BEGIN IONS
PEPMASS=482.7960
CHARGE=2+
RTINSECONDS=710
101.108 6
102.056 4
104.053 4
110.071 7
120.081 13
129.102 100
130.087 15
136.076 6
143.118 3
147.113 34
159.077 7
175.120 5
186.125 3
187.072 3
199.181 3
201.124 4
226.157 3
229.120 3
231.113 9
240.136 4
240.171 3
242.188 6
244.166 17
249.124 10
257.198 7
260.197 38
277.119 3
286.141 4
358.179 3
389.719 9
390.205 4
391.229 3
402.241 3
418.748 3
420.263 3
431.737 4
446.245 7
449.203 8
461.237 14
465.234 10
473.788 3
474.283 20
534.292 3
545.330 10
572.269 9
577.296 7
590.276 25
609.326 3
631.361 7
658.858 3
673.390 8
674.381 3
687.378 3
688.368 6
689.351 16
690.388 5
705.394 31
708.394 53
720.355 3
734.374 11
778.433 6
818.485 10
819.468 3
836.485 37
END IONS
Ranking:
- KKYGLDLK - 0.99
Calculated mass: 963.5753 Da | Mass error: +2.2 ppm | Species: Methanococcus maripaludis
Fragment annotation: 147.113 y1, 260.197 y2, 545.330 y5, 708.394 y6, 836.485 y7, 418.748 y7^2, 257.198 b2, 420.263 b3, 705.394 b6, 818.485 b7, 129.102 y1-H2O, 130.087 y1-NH3, 242.188 y2-H2O, 690.388 y6-H2O, 819.468 y7-NH3, 240.171 b2-NH3, 687.378 b6-H2O, 688.368 b6-NH3, 101.108 a1, 473.788 precursor-H2O^2, 474.283 precursor-NH3^2, 201.124 LD-CO internal, 229.120 LD internal, 286.141 GLD internal, 449.203 YGLD internal, 136.076 immonium Y

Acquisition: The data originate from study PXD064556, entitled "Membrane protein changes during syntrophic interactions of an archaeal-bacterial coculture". Species in the dataset: Nitratidesulfovibrio vulgaris str. Hildenborough and Methanococcus maripaludis S2. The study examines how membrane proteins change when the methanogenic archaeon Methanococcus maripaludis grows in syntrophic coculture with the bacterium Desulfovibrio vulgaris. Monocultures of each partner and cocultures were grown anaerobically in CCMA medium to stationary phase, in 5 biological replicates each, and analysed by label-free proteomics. The sample: treatment: monoculture; material: whole cells; medium: CCMA medium, anaerobic, 37 °C; time: stationary phase. Protein cleavage by trypsin. MS/MS on Orbitrap Exploris 480, fragmentation by HCD.